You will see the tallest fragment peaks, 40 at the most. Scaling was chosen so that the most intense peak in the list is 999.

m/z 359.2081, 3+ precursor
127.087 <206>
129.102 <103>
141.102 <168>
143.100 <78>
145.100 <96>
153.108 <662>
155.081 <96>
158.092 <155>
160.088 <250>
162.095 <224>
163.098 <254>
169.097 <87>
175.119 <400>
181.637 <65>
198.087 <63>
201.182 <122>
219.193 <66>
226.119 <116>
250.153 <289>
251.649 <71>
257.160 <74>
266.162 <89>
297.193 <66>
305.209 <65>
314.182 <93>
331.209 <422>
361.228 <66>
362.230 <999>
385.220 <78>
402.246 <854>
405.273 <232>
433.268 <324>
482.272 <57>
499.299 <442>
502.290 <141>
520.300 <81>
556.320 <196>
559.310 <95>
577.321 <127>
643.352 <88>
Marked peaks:
mz,ion
362.230,b1
402.246,y4
499.299,y5
331.209,y3
175.119,y1
433.268,b2
250.153,y5++
405.273,a2
127.087,internal GP-CO
556.320,y6
141.102,internal PA-CO
158.092,y1-NH3
502.290,b3-H2O
577.321,b4
226.119,internal GPA
155.081,internal GP
559.310,b4-H2O
314.182,y3-NH3
643.352,y7
169.097,internal PA
520.300,b3
385.220,y4-NH3
257.160,y2-NH3
482.272,y5-NH3
Match: [iTRAQ8plex]-GASGPAGVR, 0.99
PTMs: an iTRAQ 8-plex tag on the N-terminus
Elemental formula: C38[13C]7H78N15[15N]O14
Calculated mass: 1074.6089 Da
Mass error: -5.9 ppm
Cleavages seen: 7 of 8
Protein: Collagen alpha-2(I) chain (COL1A2, P08123)
Species: Homo sapiens

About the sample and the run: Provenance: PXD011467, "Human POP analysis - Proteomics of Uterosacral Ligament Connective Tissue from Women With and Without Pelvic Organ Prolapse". The biological source of the sample is Homo sapiens. The sample: material: uterosacral ligament connective tissue. Enzymatic digestion was performed using trypsin. Data acquired on Q Exactive.